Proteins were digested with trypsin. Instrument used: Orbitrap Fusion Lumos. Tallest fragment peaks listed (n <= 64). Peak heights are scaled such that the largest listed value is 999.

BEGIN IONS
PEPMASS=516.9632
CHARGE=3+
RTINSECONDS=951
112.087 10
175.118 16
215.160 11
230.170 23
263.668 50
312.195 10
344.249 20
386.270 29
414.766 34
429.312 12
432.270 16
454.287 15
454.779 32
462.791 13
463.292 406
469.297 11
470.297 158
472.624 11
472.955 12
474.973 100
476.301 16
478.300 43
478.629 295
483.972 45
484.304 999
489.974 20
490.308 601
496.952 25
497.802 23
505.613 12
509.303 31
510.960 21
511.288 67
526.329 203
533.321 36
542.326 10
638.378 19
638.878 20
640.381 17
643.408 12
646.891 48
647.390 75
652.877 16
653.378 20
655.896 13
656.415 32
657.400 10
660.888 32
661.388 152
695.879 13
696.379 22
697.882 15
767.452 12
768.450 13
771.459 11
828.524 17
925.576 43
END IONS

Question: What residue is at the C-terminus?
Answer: Arginine [R].

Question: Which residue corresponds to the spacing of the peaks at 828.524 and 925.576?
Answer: Gap: 97.052 | Match: proline (P) | Residue mass: 97.053

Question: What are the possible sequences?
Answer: (+229.16)-RAS(+79.97)PPAAGK(+229.16)R
Estimated probability: 99%

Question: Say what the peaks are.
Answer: p-98^3 (484.304), y7^2 (463.292), b3-98 (526.329), p-17^3 (511.288), b3-98^2 (263.668), y7 (925.576), y9-98^2 (533.321), y6^2 (414.766), y7-17^2 (454.779), b1 (386.270), y8-98^2 (497.802), whole tag (230.170), p-18^3 (510.960), y6 (828.524), y1 (175.118), y4-17 (643.408), a2 (429.312), imm. R-17 (112.087), b4-98^2 (312.195)

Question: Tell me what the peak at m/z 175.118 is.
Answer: Peak m/z 175.118 -> y1: the last residue (R), charge 1+.